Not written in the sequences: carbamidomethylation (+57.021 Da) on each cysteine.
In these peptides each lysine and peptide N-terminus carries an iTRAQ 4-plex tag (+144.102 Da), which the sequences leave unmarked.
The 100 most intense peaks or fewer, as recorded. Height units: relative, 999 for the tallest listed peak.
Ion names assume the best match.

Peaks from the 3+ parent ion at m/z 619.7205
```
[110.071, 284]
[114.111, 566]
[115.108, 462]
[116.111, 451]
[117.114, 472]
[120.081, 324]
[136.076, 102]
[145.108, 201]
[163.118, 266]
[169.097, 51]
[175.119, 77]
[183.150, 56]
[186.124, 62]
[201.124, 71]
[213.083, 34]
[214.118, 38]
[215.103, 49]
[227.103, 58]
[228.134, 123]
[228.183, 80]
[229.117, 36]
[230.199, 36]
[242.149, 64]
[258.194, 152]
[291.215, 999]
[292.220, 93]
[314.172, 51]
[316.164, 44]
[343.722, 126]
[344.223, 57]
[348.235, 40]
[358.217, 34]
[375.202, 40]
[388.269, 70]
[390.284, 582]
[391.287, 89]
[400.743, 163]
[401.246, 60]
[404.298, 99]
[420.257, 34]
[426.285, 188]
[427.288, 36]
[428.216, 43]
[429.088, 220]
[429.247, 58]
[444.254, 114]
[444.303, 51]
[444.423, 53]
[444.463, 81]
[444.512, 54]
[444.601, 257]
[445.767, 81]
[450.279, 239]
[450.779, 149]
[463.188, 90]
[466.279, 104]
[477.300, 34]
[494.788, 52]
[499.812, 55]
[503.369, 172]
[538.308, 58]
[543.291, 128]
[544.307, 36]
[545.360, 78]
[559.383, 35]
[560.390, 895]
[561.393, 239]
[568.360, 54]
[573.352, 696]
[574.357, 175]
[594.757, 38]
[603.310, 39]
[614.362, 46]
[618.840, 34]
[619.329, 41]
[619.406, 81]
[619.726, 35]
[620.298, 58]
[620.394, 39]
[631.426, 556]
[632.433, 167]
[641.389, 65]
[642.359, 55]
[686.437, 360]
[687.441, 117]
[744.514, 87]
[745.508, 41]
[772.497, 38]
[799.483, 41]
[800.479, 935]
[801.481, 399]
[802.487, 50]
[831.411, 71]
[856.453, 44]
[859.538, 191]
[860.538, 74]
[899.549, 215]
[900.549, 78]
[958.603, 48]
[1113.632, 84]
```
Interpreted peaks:
m/z 291.215: y(1) +K
m/z 390.284: y(2) +V
m/z 503.369: y(3) +L
m/z 560.390: y(4) +G
m/z 631.426: y(5) +A
m/z 744.514: y(6) +I
m/z 859.538: y(7) +D
m/z 958.603: y(8) +V
m/z 258.194: b(1) +I
m/z 426.285: b(3) +PA
m/z 573.352: b(4) +F
m/z 686.437: b(5) +L
m/z 800.479: b(6) +N
m/z 899.549: b(7) +V
m/z 230.199: a(1)
m/z 545.360: a(4)
m/z 619.726: precursor+++
m/z 169.097: PA internal
m/z 186.124: NV-CO internal
m/z 201.124: DI-CO internal
m/z 214.118: NV internal
m/z 215.103: VD internal
m/z 228.134: LN internal
m/z 229.117: DI internal
m/z 242.149: IAG internal
m/z 314.172: VVD internal
m/z 316.164: PAF internal
m/z 375.202: FLN internal
m/z 428.216: NVVD internal
m/z 429.247: PAFL internal
m/z 543.291: PAFLN internal
m/z 642.359: PAFLNV internal
m/z 120.081: imm(F)
m/z 145.108: whole tag
m/z 114.111: tag reporter
m/z 115.108: tag reporter
m/z 116.111: tag reporter
m/z 117.114: tag reporter
m/z 292.220: y(1) M+1
m/z 391.287: y(2) M+1
m/z 427.288: b(3) M+1
m/z 561.393: y(4) M+1
m/z 574.357: b(4) M+1
m/z 632.433: y(5) M+1
m/z 687.441: b(5) M+1
m/z 745.508: y(6) M+1
m/z 801.481: b(6) M+1
m/z 802.487: b(6) M+2
m/z 860.538: y(7) M+1
m/z 900.549: b(7) M+1
ID: IPAFLNVVDIAGLVK (near certain, 99%)
Modifications: only the fixed ones; Chemical formula: C83[13C]6H149N19[15N]2O21; Theoretical neutral mass: 1856.1379 Da; Intensity explained: 73%; Protein: Obg-like ATPase 1 (OLA1, Q9NTK5); Protein positions: 84-98; Species: Homo sapiens; Residues whose order the peaks leave open: P2-A3

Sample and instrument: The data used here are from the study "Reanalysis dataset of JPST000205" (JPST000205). Sample species: Homo sapiens. Quantitative proteomics comparing a metastatic clone of the colorectal cancer cell line HCT116 with its non-metastatic parent clone. Samples were iTRAQ 4-plex labelled (metastatic: 116/117. Sample conditions: strain: HCT116; material: cells; health: colorectal cancer; itraq mix: metastatic clone (116, 117) vs non-metastatic parent clone (114, 115). The proteins had been digested by trypsin. Spectrometer: LTQ Orbitrap Velos.